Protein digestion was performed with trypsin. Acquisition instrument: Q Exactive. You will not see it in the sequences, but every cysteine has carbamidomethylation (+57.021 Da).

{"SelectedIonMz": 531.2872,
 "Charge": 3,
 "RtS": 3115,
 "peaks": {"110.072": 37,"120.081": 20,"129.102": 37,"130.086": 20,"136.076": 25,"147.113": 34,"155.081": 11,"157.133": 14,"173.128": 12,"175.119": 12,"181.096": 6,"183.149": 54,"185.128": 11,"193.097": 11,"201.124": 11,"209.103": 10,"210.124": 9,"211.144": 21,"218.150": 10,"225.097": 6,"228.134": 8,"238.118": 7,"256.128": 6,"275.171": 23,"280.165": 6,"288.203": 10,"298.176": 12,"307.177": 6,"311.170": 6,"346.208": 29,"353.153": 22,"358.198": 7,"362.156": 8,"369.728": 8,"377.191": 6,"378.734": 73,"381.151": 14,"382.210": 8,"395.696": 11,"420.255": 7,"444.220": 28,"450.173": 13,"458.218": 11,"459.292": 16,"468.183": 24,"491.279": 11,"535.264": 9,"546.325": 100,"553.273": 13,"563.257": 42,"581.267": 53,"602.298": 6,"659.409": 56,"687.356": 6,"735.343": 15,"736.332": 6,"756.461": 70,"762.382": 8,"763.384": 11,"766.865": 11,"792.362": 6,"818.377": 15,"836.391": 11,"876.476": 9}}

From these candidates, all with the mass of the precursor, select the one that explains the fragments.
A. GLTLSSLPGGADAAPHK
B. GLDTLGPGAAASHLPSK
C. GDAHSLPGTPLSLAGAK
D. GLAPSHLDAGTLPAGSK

The peptide is GDAHSLPGTPLSLAGAK (C). Counting the matched b and y ions gives 1 for A, 1 for B, 14 for C and 1 for D.

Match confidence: 99%
Peak assignments:
- y1, 147.11
- y2, 218.15
- y3, 275.17
- y4, 346.21
- y5, 459.29
- y6, 546.33
- y7, 659.41
- y8, 756.46
- y8^2+, 378.73
- b4, 381.15
- b5, 468.18
- b6, 581.27
- b8, 735.34
- b9, 836.39
- y1-H2O, 129.10
- y1-NH3, 130.09
- y2-NH3, 201.12
- y8-H2O^2+, 369.73
- y9-H2O^2+, 420.26
- b5-H2O, 450.17
- b6-H2O, 563.26
- b9-H2O, 818.38
- b10-H2O^2+, 458.22
- a6, 553.27
- PG internal, 155.08
- LA-CO internal, 157.13
- LP-CO internal, 183.15
- LA internal, 185.13
- AH internal, 209.10
- LP internal, 211.14
- HS internal, 225.10
- PGT-H2O internal, 238.12
- PGT internal, 256.13
- SLP-H2O internal, 280.17
- SLP internal, 298.18
- immonium H, 110.07